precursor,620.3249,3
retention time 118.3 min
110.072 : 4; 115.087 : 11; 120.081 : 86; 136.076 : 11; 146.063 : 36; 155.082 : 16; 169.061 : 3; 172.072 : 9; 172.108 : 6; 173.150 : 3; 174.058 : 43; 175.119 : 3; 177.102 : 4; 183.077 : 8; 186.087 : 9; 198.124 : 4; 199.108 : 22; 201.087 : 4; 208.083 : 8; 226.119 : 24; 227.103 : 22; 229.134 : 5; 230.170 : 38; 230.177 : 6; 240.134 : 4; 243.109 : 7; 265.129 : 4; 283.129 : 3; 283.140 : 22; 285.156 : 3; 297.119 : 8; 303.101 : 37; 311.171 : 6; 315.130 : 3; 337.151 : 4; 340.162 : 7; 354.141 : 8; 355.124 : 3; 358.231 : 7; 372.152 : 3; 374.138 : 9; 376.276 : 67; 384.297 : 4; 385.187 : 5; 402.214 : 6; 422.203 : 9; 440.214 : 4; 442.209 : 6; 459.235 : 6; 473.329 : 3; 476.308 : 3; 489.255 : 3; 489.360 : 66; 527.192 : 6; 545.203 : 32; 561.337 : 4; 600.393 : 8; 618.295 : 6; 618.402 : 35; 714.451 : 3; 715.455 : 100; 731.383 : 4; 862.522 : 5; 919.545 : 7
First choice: [Acetyl]-MEANGLGPQGFPELK[TMT6plex], confident
Calculated mass: 1857.9498 Da
Precursor mass error: +1.7 ppm
Share of listed intensity explained: 82%
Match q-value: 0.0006
Matched peaks: imm. F at 120.081, a1 at 146.063, internal-GP at 155.082, internal-NG at 172.072, b1 at 174.058, internal-EA-H2O at 183.077, internal-AN at 186.087, internal-PQ-CO at 198.124, internal-PE-CO at 199.108, internal-EA at 201.087, internal-PQ at 226.119, internal-PE at 227.103, whole tag at 230.170, internal-ANG at 243.109, internal-GPQ at 283.140, internal-NGL at 285.156, internal-EAN-H2O at 297.119, b2 at 303.101, internal-EAN at 315.130, internal-GPQG at 340.162, y4++ at 358.231, internal-EANG at 372.152, b3 at 374.138, y1 at 376.276, y2 at 489.360, b5-H2O at 527.192, b5 at 545.203, y3-H2O at 600.393, y3 at 618.402, y4 at 715.455, y5 at 862.522, y6 at 919.545

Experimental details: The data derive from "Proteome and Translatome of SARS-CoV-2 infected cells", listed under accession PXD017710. In terms of species, the sample is from Homo sapiens. Sample details: run type: fraction series; material: cells; fraction: 3. Cleaved with trypsin. Peptides were fragmented with HCD and the spectra were recorded on Q Exactive HF.